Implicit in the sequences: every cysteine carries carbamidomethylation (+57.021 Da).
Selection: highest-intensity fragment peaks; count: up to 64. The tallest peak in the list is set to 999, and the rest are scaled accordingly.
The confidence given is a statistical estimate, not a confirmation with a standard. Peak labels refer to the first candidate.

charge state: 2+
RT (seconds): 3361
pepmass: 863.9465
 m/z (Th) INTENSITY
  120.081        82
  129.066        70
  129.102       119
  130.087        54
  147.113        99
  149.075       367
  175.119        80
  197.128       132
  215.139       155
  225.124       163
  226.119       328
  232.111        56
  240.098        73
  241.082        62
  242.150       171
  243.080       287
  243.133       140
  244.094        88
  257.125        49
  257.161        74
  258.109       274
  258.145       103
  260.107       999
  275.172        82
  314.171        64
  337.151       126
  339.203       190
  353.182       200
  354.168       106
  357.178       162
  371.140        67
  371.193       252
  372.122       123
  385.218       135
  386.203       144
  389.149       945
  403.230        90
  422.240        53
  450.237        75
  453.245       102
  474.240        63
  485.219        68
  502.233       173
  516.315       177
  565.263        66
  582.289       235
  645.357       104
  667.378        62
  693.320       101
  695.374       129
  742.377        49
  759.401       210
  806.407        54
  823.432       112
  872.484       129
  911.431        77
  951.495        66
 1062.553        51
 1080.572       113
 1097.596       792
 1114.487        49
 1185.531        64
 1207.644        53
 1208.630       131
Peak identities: y1+ +K (147.113) | y2+ +Q (275.172) | y3+ +Q (403.230) | y4+ +L (516.315) | y5+ +E (645.357) | y6+ +N (759.401) | y7+ +I (872.484) | y9+ +PQ (1097.596) | b2+ +MQ (260.107) | b3+ +E (389.149) | b4+ +L (502.233) | y1-H2O+ (129.102) | y1-NH3+ (130.087) | y2-H2O+ (257.161) | y2-NH3+ (258.145) | y3-H2O+ (385.218) | y3-NH3+ (386.203) | y6-NH3+ (742.377) | y9-NH3+ (1080.572) | y10-H2O+ (1207.644) | y10-NH3+ (1208.630) | b2-NH3+ (243.080) | b3-H2O+ (371.140) | b3-NH3+ (372.122) | a2+ (232.111) | a4+ (474.240) | int EL-CO (215.139) | int EL-H2O (225.124) | int QP (226.119) | int QE-H2O (240.098) | int LQ (242.150) | int EL (243.133) | int NE (244.094) | int QQ (257.125) | int QE (258.109) | int LQP (339.203) | int QEL-H2O (353.182) | int INE (357.178) | int QEL (371.193) | int PQIN (453.245) | int PQINE (582.289) | int PQINEL (695.374)
Candidate sequences: {"MQELQPQINELQQK": "99%"}
Modifications: none
Formula: C73H123N21O25S
Calculated monoisotopic mass: 1725.8720 Da
Precursor error: +3.7 ppm
Matched intensity: 80%
Bonds covered: 11 of 13
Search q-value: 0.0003
Order not fixed by the main ion series: M1-Q2, P6-Q7

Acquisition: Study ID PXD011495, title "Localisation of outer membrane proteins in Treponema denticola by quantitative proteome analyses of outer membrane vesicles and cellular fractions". The material is from Treponema denticola ATCC 35405. Sample conditions: strain: ATCC 35405. Cleavage enzyme: trypsin. Which instrument and fragmentation? Q Exactive and HCD.